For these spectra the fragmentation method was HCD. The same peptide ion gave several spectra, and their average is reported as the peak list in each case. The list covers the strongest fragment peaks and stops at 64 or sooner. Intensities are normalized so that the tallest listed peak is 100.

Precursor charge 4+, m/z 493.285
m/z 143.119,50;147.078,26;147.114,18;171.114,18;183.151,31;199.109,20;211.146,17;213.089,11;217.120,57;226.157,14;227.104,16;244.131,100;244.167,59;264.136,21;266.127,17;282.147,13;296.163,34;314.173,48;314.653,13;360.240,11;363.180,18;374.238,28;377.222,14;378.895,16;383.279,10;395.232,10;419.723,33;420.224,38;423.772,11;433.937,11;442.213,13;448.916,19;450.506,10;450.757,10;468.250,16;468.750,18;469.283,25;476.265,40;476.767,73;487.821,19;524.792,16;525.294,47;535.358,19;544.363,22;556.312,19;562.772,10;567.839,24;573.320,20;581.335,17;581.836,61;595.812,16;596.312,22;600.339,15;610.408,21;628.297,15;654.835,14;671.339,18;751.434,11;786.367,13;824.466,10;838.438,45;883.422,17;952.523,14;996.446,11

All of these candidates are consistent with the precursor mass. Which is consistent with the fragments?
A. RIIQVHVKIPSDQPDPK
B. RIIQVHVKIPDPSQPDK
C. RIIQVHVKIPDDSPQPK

Result: C, RIIQVHVKIPDDSPQPK. The b and y ions that match come to 11 for A, 13 for B and 16 for C.

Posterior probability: 0.99
Explained peaks: [(244.167, "y2"), (374.238, "b6++"), (469.283, "y4"), (544.363, "b9++"), (610.408, "b5"), (487.821, "b8++"), (556.312, "y5"), (535.358, "b9-H2O++"), (671.339, "y6"), (147.114, "y1"), (883.422, "y8"), (226.157, "y2-H2O"), (786.367, "y7"), (442.213, "y8++"), (751.434, "b13++"), (433.937, "b11+++"), (423.772, "b7++"), (383.279, "b3")]